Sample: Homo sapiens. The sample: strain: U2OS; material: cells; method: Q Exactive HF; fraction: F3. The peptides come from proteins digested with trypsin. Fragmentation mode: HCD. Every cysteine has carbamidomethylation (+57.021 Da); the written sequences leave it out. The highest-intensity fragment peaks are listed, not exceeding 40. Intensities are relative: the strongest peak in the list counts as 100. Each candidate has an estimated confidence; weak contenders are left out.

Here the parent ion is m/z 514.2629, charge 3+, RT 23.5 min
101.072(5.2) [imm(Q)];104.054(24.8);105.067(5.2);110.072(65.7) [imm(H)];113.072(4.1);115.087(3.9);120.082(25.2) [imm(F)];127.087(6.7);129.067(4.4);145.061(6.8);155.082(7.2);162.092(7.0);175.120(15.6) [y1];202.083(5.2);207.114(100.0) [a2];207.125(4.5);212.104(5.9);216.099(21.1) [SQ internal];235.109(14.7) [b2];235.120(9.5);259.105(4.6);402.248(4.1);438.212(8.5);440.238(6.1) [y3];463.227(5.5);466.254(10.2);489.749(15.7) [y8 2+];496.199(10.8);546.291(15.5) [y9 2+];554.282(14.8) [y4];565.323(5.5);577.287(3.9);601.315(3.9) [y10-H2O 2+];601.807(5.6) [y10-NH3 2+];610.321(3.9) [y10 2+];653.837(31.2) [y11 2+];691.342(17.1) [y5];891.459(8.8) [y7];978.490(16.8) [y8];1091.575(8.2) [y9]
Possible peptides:
#1 SFSQISSLHNHQR - confident, 99%
Chemical formula: C65H101N23O21
Calculated mass: 1539.7542 Da
Error: +8.2 ppm
Intensity explained: 73%
Backbone bonds with an ion: 9 of 12
Source protein: Zinc finger protein 214 (ZNF214, Q9UL59)
Residues: 311-323
Stretches of unproven order: S1-F2, S7-L8, H11-Q12